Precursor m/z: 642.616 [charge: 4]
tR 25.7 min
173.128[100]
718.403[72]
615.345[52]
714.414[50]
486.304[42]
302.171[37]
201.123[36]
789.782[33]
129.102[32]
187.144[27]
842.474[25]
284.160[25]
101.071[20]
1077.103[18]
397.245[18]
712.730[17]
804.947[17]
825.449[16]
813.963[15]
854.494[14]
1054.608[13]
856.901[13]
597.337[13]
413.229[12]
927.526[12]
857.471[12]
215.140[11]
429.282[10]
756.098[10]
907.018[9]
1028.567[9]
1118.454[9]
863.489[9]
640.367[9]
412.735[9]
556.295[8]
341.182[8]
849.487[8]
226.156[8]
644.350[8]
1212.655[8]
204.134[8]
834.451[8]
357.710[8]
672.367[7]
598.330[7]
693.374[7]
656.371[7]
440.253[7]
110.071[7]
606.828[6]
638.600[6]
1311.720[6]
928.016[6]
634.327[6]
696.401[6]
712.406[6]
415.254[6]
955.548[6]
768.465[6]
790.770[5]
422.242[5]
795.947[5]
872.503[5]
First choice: SITLPDKVTVKVNGSSVQVEGPKGK 99%
PTMs: none | Molecular formula: C112H195N31O37 | Calculated mass: 2566.4330 Da | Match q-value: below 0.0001 | Source protein: Large ribosomal subunit protein uL6 (rplF, B2UQM5) | Position in protein: 8-32 | Measured neutral mass: 2566.435 Da
Annotated peaks:
  101.071 imm. Q
  129.102 y1-H2O+
  173.128 a2+
  187.144 internal-IT-CO
  201.123 b2+
  204.134 y2+
  215.140 internal-IT
  226.156 internal-PK
  284.160 b3-H2O+
  302.171 b3+
  341.182 internal-PDK
  357.710 y7++
  397.245 b4-H2O+
  412.735 y8-H2O++
  413.229 y8-NH3++
  415.254 b4+
  429.282 y4+
  440.253 internal-PDKV
  486.304 y5+
  597.337 y6-H2O+
  615.345 y6+
  640.367 internal-PDKVTV
  693.374 y14++
  696.401 y7-H2O+
  714.414 y7+
  718.403 y21+++
  756.098 y22+++
  789.782 y23+++
  804.947 b16-H2O++
  813.963 b16++
  825.449 y8-NH3+
  842.474 y8+
  854.494 b8+
  857.471 y17++
  863.489 b17++
  907.018 y18++
  927.526 b18++
  955.548 b9+
  1028.567 y10+
  1054.608 b10+
  1077.103 y21++

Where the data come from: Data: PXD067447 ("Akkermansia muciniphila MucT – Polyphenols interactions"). The sample is from Akkermansia muciniphila ATCC BAA-835. Conditions of this sample: strain: MucT (ATCC BAA-835); material: cells; medium: basal medium; treatment: vehicle control; time: 21 h. Enzymatic digestion was performed using trypsin. Setup: Orbitrap Exploris 480, HCD.